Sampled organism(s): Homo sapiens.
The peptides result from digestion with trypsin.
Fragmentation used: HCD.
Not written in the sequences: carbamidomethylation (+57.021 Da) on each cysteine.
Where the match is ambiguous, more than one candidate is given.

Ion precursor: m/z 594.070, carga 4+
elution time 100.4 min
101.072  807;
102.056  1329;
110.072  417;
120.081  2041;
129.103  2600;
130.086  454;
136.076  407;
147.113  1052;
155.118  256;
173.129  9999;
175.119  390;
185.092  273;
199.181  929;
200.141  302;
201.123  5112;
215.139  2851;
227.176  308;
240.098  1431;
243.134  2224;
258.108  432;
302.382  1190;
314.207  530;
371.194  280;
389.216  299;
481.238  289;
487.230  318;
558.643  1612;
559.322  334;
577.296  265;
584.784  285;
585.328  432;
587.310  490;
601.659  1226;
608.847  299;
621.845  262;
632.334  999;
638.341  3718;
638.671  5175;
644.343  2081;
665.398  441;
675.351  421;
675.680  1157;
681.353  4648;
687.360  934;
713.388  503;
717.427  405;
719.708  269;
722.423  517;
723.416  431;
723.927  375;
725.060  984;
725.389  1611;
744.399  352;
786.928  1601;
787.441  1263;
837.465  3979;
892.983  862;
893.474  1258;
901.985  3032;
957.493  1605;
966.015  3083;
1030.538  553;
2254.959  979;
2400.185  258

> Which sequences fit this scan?
SLLEQETENLRTEISKLNQK
P(correct): 0.99

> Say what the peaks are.
immonium Q (101.072), immonium E (102.056), y(1)-H2O (129.103), y(1)-NH3 (130.086), y(1) (147.113), a(2) (173.129), internal LL-CO (199.181), b(2) (201.123), internal LE-CO (215.139), internal LL (227.176), internal EQ-H2O (240.098), internal LE (243.134), internal EQ (258.108), b(3) (314.207), internal LEQ (371.194), y(3) (389.216), y(14)+++ (558.643), y(15)+++ (601.659), y(10)++ (608.847), y(16)+++ (644.343), y(11)++ (665.398), y(17)+++ (687.360), y(6) (717.427), y(12)++ (722.423), y(18)+++ (725.060), y(18)+++ 13C (725.389), y(14)++ (837.465), y(15)-H2O++ (892.983), y(15)-NH3++ (893.474), y(15)++ (901.985), y(16)-NH3++ (957.493), y(16)++ (966.015), y(17)++ (1030.538)

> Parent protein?
RB1-inducible coiled-coil protein 1 (RB1CC1, Q8TDY2), residues 1091 to 1110.

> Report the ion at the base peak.
m/z 173.129 is labelled a(2), which refers to the first 2 residues (SL), charge 1+, minus CO.

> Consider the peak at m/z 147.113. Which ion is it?
At m/z 147.113: y(1), corresponding to the last residue (K), charge 1+.

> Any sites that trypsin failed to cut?
2 (after R11 and K16).